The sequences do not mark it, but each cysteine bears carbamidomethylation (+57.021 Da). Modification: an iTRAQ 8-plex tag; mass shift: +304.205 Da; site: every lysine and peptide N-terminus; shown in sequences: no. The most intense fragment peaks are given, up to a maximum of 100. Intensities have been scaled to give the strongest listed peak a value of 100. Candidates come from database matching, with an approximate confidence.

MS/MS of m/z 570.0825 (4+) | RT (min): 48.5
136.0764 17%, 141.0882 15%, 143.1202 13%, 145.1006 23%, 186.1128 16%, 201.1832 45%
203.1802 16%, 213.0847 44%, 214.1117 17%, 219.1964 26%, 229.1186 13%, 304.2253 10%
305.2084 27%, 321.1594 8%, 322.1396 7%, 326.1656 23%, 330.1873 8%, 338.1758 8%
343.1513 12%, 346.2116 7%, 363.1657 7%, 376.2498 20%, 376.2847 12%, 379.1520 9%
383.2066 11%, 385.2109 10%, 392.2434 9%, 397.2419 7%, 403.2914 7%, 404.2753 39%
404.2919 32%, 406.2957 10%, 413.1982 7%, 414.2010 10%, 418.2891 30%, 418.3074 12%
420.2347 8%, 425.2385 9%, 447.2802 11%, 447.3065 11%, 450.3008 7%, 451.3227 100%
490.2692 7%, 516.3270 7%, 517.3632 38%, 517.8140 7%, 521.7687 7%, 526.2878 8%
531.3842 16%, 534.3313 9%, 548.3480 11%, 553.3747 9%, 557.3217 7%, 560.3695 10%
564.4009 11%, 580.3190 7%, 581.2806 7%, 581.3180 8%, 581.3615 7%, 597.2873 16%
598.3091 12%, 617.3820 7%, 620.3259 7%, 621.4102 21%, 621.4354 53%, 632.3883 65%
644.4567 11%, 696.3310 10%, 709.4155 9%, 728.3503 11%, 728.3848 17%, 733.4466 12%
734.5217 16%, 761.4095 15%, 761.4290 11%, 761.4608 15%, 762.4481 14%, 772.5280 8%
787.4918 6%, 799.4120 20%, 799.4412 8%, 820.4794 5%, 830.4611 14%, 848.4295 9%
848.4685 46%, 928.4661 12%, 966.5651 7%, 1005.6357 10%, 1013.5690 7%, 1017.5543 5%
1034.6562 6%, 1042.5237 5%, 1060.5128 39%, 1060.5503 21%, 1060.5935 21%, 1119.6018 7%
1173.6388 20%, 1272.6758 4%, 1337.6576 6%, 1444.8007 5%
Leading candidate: VLDESPDLVGDVIGIK
P(correct): 99%
Alternative assignments: n/a
Modified residues: only the fixed ones; Formula: C88[13C]14H173N23[15N]2O32; Monoisotopic mass: 2276.3089 Da; Error: -3.5 ppm; Share of listed intensity explained: 34%; Cleavages seen: 12 of 15
Fragment assignments: 376.2847 = a1; 385.2109 = DLVG internal; 404.2753 = b1; 425.2385 = PDLV internal; 451.3227 = y1; 517.3632 = b2; 564.4009 = y2; 597.2873 = PDLVGD internal; 621.4354 = y3; 632.3883 = b3; 733.4466 = a4; 734.5217 = y4; 761.4290 = b4; 820.4794 = a5; 830.4611 = b5-H2O; 848.4685 = b5; 1005.6357 = y7; 1042.5237 = b7-H2O; 1060.5503 = b7; 1173.6388 = b8; 1272.6758 = b9

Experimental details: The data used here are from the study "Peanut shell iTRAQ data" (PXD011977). The sample originates from Arachis hypogaea. Proteins were proteolysed with trypsin. The data come from TripleTOF 5600.